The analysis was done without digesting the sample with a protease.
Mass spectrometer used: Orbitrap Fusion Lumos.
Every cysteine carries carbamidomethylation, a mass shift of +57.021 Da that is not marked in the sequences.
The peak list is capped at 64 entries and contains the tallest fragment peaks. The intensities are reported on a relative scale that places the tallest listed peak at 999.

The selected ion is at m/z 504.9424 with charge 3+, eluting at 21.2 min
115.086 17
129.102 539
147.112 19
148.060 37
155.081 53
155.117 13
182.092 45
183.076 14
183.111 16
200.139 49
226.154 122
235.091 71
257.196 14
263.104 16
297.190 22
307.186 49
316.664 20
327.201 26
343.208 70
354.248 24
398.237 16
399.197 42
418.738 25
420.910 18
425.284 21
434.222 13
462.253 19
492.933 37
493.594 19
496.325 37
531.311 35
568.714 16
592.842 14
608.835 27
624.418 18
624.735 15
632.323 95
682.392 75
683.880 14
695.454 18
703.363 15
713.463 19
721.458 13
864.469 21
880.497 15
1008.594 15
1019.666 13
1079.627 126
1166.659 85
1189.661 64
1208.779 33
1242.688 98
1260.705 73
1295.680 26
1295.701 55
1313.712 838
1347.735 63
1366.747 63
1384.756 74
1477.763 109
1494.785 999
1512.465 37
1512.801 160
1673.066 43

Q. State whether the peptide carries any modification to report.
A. No, nothing to report.

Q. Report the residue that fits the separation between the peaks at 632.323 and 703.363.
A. The gap equals 71.040 and corresponds to alanine (A), which has a residue mass of 71.037.

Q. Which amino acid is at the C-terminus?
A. Residue: glutamate (E).

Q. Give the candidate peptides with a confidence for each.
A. QAPKRTQAPTKASE
Reliability: almost certain, 99%

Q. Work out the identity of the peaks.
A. 148.060 is y1; 182.092 is b2-H2O; 183.076 is b2-NH3; 235.091 is y2; 297.190 is internal-APK; 316.664 is y6++; 327.201 is internal-PTK; 398.237 is internal-APTK; 434.222 is y4; 462.253 is y13+++; 608.835 is y11++; 632.323 is y6; 682.392 is b6; 683.880 is y13-H2O++; 703.363 is y7; 864.469 is b8-NH3; 1189.661 is b11-H2O; 1260.705 is b12-H2O; 1295.701 is y12-H2O; 1313.712 is y12; 1347.735 is b13-H2O; 1366.747 is y13-H2O; 1384.756 is y13; 1512.801 is parent